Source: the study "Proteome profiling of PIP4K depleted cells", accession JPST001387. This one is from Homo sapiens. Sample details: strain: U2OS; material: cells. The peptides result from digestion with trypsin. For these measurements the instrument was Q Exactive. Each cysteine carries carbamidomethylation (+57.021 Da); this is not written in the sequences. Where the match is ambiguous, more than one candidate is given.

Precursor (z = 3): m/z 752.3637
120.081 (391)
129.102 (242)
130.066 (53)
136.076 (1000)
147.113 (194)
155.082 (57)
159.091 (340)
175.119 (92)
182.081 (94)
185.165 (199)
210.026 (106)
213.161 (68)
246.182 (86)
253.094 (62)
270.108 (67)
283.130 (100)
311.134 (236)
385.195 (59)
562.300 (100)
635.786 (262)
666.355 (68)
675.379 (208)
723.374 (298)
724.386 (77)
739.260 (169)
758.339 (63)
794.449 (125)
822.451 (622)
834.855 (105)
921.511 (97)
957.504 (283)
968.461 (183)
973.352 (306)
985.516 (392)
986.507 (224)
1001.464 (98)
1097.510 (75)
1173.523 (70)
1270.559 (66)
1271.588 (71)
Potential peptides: {"RYELLFYPGDGSVEMHDVK": "99%"}
Elemental formula: C102H151N25O31S; Calculated mass: 2254.0729 Da; Precursor error: -1.6 ppm; Species: Homo sapiens; Measured neutral mass: 2254.069 Da; Residues whose order the peaks leave open: R1-Y2, E3-L4, G9-D10, G11-V13, E14-D17
Identified fragments:
147.11: y1
246.18: y2
758.34: y6
1001.46: y9
1173.52: y11
1270.56: y12
635.79: y12²⁺
968.46: y17²⁺
562.30: b4
675.38: b5
822.45: b6
985.52: b7
129.10: y1-H2O
155.08: internal PG
253.09: internal HD
270.11: internal PGD
120.08: imm. F
136.08: imm. Y